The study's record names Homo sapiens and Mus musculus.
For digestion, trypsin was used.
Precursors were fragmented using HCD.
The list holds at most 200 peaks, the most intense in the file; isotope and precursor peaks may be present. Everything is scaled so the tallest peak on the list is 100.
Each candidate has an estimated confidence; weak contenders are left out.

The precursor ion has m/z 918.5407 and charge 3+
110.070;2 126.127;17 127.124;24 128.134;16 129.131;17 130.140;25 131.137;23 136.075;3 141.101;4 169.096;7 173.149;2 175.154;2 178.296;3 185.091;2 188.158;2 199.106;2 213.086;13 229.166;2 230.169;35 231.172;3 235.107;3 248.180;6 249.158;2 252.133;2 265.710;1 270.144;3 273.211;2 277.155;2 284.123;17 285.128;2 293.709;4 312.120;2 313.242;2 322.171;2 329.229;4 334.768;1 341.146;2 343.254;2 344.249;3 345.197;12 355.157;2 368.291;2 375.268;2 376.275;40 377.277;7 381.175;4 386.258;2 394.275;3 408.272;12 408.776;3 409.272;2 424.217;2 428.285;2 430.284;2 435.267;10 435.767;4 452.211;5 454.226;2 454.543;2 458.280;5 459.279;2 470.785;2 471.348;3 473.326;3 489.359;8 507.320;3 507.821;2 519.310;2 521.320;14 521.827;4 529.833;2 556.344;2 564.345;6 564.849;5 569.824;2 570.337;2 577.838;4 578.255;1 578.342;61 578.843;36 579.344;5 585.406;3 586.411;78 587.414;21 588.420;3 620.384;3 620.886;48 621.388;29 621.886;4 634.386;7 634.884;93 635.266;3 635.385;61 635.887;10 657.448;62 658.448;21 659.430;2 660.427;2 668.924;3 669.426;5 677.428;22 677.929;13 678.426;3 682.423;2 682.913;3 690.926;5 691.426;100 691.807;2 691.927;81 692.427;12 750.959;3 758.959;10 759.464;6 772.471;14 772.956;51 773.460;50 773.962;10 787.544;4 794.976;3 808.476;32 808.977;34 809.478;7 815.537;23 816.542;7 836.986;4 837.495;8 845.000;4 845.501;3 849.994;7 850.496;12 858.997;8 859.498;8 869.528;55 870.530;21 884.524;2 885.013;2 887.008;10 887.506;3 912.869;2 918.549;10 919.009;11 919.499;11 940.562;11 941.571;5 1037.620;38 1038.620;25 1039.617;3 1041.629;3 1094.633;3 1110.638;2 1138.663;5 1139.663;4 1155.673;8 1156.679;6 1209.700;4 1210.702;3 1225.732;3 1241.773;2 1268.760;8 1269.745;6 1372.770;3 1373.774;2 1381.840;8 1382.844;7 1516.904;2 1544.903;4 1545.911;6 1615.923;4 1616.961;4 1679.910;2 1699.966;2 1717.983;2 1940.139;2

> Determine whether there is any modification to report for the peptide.
Affirmative: a TMT 6/10/11-plex tag on the N-terminus, a TMT 6/10/11-plex tag on K3 and a TMT 6/10/11-plex tag on K19.

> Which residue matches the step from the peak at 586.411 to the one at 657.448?
Gap: 71.037 | Match: alanine (A) | Residue mass: 71.037

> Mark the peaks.
691.43 (b8^2), 634.88 (b7^2), 691.93 (b8^2 M+1), 586.41 (y3), 657.45 (y4), 635.39 (b7^2 M+1), 578.34 (b6^2), 869.53 (y6), 772.96 (b9^2), 773.46 (b9^2 M+1), 376.28 (y1), 1037.62 (y8), 578.84 (b6^2 M+1), 230.17 (cleaved tag), 808.98 (b10^2 M+1), 808.48 (b10^2), 130.14 (tag reporter), 1038.62 (y8 M+1), 127.12 (tag reporter), 815.54 (b3), 131.14 (tag reporter), 870.53 (y6 M+1), 587.41 (y3 M+1), 658.45 (y4 M+1), 284.12 (int. APD), 126.13 (tag reporter), 129.13 (tag reporter), 128.13 (tag reporter), 521.32 (b5^2), 772.47 (y5), 213.09 (int. PD), 850.50 (b11-H2O^2 M+1), 345.20 (b1), 692.43 (b8^2 M+2), 408.27 (b3^2), 940.56 (y7), 435.27 (y6^2), 635.89 (b7^2 M+2), 773.96 (b9^2 M+2), 1381.84 (b8), 1155.67 (b6), 859.50 (b11^2 M+1), 489.36 (y2), 1268.76 (b7), 859.00 (b11^2), 816.54 (b3 M+1), 809.48 (b10^2 M+2), 1382.84 (b8 M+1), 169.10 (int. PA), 849.99 (b11-H2O^2), 377.28 (y1 M+1), 1545.91 (b9 M+1), 1156.68 (b6 M+1), 458.28 (b2), 452.21 (int. PAPDA), 1138.66 (y9), 579.34 (b6^2 M+2), 941.57 (y7 M+1), 435.77 (y6^2 M+1), 381.18 (int. PAPD), 141.10 (int. PA-CO), 787.54 (a3), 1209.70 (y10), 521.83 (b5^2 M+1), 1139.66 (y9 M+1), 1544.90 (b9), 293.71 (y3^2), 329.23 (y4^2), 588.42 (y3 M+2), 1039.62 (y8 M+2), 136.08 (imm. Y), 270.14 (int. ATP), 235.11 (int. YA), 1372.77 (y11), 682.91 (b8-NH3^2), 231.17 (cleaved tag M+1), 1210.70 (y10 M+1), 1041.63 (b5), 471.35 (y2-H2O), 408.78 (b3^2 M+1), 199.11 (int. TP), 277.16 (int. LY), 1516.90 (a9), 341.15 (int. PEN), 470.79 (y7^2), 912.87 (precursor-NH3^3), 185.09 (int. PD-CO), 1373.77 (y11 M+1), 1699.97 (b11-NH3), 430.28 (a2), 682.42 (b8-H2O^2), 519.31 (y8^2), 252.13 (int. ATP-H2O), 454.23 (int. PENL), 459.28 (b2 M+1), 285.13 (int. APD M+1), 249.16 (int. LY-CO), 569.82 (b6-NH3^2)

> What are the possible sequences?
(+229.16)-DLK(+229.16)PENLLYATPAPDAPLK(+229.16) (prob. 99%)

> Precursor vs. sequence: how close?
The calculated m/z is 918.5401, so the error is +0.7 ppm.